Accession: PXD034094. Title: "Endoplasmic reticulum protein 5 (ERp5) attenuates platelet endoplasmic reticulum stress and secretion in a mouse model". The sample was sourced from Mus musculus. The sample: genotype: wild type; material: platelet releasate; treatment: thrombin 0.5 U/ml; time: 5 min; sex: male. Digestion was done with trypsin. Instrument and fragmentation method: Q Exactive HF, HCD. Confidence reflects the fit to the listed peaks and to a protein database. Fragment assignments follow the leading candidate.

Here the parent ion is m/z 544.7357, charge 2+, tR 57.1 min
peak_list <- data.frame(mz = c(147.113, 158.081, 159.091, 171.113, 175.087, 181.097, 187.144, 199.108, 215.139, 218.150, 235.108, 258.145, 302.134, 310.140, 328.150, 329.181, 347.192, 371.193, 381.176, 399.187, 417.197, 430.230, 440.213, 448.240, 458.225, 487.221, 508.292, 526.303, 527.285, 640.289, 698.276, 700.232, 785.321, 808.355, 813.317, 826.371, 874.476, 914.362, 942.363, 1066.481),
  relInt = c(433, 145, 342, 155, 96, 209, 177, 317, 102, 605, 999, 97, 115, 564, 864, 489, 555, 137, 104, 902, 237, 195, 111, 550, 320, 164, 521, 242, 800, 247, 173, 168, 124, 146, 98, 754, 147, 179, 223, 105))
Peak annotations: y1 (147.113); W immonium (159.091); a2 (235.108); y2-H2O (258.145); y7²⁺ (487.221); y5 (640.289); b5 (700.232); a6 (785.321); y6-H2O (808.355); b6 (813.317); y6 (826.371); a7 (914.362); b7 (942.363)
Peptide candidates:
1. DFWDNLEK plus a sodium ion in place of a proton (+21.982 Da), site not determined [highly likely, 90%]
From protein: Apolipoprotein A-I (Apoa1, Q00623)
Protein positions: 93-100